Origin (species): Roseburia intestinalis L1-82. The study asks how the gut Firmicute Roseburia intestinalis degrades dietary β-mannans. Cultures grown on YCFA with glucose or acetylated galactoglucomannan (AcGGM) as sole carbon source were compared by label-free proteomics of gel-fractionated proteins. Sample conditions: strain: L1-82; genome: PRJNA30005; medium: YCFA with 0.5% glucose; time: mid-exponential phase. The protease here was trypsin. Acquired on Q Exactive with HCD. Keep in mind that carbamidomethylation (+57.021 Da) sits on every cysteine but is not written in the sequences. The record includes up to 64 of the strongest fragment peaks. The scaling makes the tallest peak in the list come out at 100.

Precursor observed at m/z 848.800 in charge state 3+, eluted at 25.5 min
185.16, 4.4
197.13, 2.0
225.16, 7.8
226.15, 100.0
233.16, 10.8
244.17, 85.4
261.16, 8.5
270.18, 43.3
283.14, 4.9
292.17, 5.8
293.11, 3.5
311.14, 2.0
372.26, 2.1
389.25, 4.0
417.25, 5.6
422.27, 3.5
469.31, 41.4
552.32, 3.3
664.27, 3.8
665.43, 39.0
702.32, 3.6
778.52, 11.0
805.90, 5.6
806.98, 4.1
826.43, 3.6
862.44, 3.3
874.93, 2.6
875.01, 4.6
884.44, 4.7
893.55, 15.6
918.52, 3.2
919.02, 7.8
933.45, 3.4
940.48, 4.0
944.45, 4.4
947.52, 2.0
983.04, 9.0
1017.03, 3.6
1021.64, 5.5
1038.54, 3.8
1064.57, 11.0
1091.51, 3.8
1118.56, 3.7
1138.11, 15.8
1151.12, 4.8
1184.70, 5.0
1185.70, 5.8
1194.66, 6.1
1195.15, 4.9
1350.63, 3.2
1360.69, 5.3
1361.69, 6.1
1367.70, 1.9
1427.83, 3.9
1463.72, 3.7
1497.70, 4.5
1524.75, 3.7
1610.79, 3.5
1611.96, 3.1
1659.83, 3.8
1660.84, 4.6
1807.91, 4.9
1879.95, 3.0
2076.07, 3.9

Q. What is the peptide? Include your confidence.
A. GVIFYESHGKLEYKDIPVPKPK - 0.99

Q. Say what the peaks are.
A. internal-PV at 197.13; y2-H2O at 226.15; internal-IF-CO at 233.16; y2 at 244.17; internal-IF at 261.16; b3 at 270.18; internal-FY-CO at 283.14; internal-YK at 292.17; internal-YE at 293.11; internal-FY at 311.14; y3 at 372.26; a4 at 389.25; b4 at 417.25; internal-PVPK at 422.27; y4 at 469.31; y6 at 665.43; y7 at 778.52; b14++ at 826.43; b15-H2O++ at 874.93; y15++ at 875.01; y8 at 893.55; y16++ at 918.52; b8 at 933.45; b16++ at 940.48; y17++ at 983.04; y9 at 1021.64; b18++ at 1038.54; y18++ at 1064.57; b10 at 1118.56; y19++ at 1138.11; b20++ at 1151.12; y10 at 1184.70; y10 M+1 at 1185.70; b12 at 1360.69; b12 M+1 at 1361.69; b16 at 1879.95; b18 at 2076.07

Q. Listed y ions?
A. y2, y3, y4, y6, y7, y8, y9, y10, y15, y16, y17, y18 and y19.

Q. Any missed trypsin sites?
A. 2, namely after K10 and K14.